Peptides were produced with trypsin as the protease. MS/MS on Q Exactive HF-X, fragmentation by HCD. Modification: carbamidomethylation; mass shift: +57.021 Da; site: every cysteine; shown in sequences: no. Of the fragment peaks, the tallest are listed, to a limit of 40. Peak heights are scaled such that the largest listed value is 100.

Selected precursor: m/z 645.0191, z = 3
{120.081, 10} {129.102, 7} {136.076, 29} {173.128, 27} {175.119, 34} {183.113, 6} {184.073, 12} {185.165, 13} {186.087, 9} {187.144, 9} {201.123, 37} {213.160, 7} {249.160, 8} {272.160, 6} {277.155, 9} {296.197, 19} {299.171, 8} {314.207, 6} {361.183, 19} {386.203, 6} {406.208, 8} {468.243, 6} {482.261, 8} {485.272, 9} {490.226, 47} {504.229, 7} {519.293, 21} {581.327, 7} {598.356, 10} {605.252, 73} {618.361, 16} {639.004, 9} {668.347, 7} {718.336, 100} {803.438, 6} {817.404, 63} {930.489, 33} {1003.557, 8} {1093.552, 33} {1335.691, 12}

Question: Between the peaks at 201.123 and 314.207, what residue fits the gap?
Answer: The interval measures 113.084 and matches leucine or isoleucine (L/I), residue mass 113.084.

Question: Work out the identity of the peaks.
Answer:
imm Y	136.076
a2	173.128
y1	175.119
b2-18	183.113
int LV-28	185.165
int AN	186.087
b2	201.123
int LV	213.160
int YL-28	249.160
int SLA	272.160
int YL	277.155
b3-18	296.197
int LAN	299.171
b3	314.207
y3	361.183
int SLAN	386.203
int K(gg)Y	406.208
b5-17	482.261
y4	490.226
int K(gg)YL	519.293
b6-17	581.327
b6	598.356
y5	605.252
int VK(gg)YL	618.361
y10^2	668.347
y6	718.336
y7	817.404
y8	930.489
b8	1003.557
y9	1093.552
y10	1335.691

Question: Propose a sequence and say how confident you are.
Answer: ISLANVK(gg)YLVLDEADR
Estimated probability: 99%

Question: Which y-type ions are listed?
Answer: y1, y3, y4, y5, y6, y7, y8, y9 and y10.

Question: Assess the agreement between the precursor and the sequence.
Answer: The theoretical m/z is 645.0178, which gives an error of +2.0 ppm.